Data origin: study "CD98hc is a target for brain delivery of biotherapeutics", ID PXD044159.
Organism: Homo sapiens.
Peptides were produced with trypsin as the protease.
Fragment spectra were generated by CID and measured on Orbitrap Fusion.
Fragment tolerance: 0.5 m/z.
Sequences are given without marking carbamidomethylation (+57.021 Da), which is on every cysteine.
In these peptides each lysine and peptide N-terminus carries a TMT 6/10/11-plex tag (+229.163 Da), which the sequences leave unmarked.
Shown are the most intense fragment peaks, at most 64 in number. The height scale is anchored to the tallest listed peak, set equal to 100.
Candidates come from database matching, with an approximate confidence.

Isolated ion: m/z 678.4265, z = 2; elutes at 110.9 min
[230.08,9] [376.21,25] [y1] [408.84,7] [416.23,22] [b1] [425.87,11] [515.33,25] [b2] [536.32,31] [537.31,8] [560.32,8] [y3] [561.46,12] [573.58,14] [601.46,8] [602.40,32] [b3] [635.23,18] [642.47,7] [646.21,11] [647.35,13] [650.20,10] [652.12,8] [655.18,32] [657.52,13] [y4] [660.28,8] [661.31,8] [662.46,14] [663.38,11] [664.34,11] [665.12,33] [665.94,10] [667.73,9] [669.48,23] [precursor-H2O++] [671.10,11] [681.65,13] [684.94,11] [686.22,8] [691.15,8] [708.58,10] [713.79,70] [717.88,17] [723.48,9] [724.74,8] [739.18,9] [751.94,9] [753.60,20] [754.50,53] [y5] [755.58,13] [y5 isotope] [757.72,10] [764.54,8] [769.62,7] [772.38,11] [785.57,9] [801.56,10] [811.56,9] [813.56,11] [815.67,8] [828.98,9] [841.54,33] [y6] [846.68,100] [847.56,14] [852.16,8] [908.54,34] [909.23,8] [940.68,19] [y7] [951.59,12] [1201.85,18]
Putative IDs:
1. WVSPPALK [0.99]
PTMs: only the fixed ones | Chemical formula: C60[13C]8H108N12[15N]2O14 | Theoretical neutral mass: 1354.8379 Da | Intensity explained: 25% | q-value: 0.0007 | Protein match: Cytokine receptor-like factor 1 (CRLF1, O75462) | Measured neutral mass: 1354.838 Da